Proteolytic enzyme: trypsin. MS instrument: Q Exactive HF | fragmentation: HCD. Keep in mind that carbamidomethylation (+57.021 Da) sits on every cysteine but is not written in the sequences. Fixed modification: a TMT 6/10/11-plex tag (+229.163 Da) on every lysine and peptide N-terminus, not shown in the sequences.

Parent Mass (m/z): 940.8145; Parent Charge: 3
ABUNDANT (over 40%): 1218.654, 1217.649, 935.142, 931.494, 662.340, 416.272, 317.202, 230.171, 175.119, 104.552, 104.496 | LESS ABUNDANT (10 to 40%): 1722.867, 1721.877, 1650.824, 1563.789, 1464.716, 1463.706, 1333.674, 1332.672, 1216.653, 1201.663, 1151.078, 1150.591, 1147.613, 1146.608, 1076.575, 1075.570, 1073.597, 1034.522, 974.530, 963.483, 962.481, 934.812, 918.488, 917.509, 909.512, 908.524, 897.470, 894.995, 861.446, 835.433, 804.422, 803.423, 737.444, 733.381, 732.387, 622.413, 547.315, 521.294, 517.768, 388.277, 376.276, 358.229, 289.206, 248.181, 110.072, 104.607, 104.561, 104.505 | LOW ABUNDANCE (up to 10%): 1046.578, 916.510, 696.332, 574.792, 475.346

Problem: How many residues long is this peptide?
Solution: Residue count: 19.

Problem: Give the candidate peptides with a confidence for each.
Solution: QYPWGIVQVENENHCDFVK - 99%

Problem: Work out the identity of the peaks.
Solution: immonium H = 110.07, whole tag = 230.17, b1+ = 358.23, y1+ = 376.28, y2+ = 475.35, y6++ = 517.77, b2+ = 521.29, y7++ = 574.79, y3+ = 622.41, y9++ = 696.33, y4+ = 737.44, b4+ = 804.42, b5+ = 861.45, y5+ = 897.47, precursor-H2O+++ = 934.81, precursor-NH3+++ = 935.14, b14++ = 962.48, b6+ = 974.53, y6+ = 1034.52, b7+ = 1073.60, b8+ = 1201.66
Probable second peptide in the scan: SVMDATQIAGLNCLR [z=2] - y1+ = 175.12, b2+ = 416.27, b3+ = 547.32, b4+ = 662.34, y6+ = 732.39, b5+ = 733.38, y7+ = 803.42, y8+ = 916.51, b8+ = 1075.57, b9+ = 1146.61, y11+ = 1216.65